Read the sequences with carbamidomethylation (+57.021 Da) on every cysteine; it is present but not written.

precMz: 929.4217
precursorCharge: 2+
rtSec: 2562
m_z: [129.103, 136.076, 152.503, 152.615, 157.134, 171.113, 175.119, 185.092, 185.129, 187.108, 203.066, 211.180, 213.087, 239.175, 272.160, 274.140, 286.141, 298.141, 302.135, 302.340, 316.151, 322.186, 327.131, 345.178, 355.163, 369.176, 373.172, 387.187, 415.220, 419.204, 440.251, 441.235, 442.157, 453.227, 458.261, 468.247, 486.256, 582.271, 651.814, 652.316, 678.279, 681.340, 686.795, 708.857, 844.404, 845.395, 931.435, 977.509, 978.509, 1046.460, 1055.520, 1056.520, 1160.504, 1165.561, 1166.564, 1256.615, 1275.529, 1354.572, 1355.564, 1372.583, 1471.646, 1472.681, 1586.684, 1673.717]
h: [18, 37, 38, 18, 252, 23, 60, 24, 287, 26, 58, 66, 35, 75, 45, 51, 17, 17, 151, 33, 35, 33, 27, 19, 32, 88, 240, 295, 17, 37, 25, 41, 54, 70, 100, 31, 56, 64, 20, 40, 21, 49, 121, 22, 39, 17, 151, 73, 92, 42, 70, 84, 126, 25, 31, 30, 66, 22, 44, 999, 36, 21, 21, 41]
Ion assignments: 175.12 y1; 322.19 y2; 453.23 y3; 582.27 y4; 681.34 y5; 844.40 y6; 931.44 y7; 1046.46 y8; 1160.50 y9; 1275.53 y10; 1372.58 y11; 686.80 y11++; 1471.65 y12; 1586.68 y13; 1673.72 y14; 185.13 b2; 272.16 b3; 387.19 b4; 486.26 b5; 1354.57 y11-H2O; 1355.56 y11-NH3; 678.28 y11-NH3++; 369.18 b4-H2O; 468.25 b5-H2O; 157.13 a2; 458.26 a5; 185.09 internal PD-CO; 203.07 internal SD; 213.09 internal PD; 298.14 internal ISD-H2O; 302.14 internal SDV; 316.15 internal ISD; 327.13 internal PDN; 415.22 internal ISDV; 442.16 internal PDND; 136.08 immonium Y
Interpretation: AISDVPDNDSYVEMFR
Estimated confidence: confident, 99%
Theoretical neutral mass: 1856.8251 Da; Error: +2.0 ppm; Bonds covered: 14 of 15; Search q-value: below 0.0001; Measured neutral mass: 1856.829 Da; Order not fixed by the main ion series: A1-I2

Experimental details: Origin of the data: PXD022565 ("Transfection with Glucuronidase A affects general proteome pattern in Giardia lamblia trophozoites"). Sampled organism(s): Giardia duodenalis assemblage B. Sample details: strain: WBC6; material: trophozoites; genotype: wild type (untransfected); medium: modified TYI-S-33. Protease: trypsin. Instrument: Q Exactive HF, HCD.